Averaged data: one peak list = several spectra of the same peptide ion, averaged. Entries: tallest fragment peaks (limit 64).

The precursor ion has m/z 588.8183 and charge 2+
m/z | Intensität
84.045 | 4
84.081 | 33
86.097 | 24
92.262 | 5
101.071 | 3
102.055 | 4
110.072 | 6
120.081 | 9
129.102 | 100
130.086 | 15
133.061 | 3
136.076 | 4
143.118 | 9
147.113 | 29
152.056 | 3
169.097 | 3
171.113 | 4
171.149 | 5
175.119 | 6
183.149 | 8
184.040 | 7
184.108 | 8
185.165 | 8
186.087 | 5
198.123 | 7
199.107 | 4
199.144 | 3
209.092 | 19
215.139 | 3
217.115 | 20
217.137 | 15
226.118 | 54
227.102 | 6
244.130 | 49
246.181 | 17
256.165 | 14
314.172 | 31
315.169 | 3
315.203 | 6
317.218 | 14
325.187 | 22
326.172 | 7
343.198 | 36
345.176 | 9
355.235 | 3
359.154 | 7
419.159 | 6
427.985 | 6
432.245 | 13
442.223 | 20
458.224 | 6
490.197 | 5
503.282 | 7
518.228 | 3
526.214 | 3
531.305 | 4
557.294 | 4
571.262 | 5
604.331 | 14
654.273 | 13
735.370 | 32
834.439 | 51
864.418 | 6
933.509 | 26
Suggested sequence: DKVVMTADAVK
Estimated confidence: 0.99
Alternative assignments: none found
Molecular formula: C50H89N13O17S
Calculated monoisotopic mass: 1175.6220 Da
Explained intensity: 65%
Species: Escherichia coli
Order not shown by the fragments: none
Fragment ions:
y1-H2O 129.102
b2-H2O 226.118
y8 834.439
b2 244.130
b3 343.198
imm. K-NH3 84.081
y7 735.370
y1 147.113
y9 933.509
b3-H2O 325.187
y2 246.181
y1-NH3 130.086
y3 317.218
y6 604.331
y4 432.245
int AV-CO 143.118
y5 503.282
int TADA 359.154
b3-NH3 326.172
int MTAD 419.159
b2-NH3 227.102
a3 315.203
int VV-CO 171.149
y10++ 531.305
int AV 171.113
int VV 199.144

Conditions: This one is from Escherichia coli. Fragmentation technique: HCD.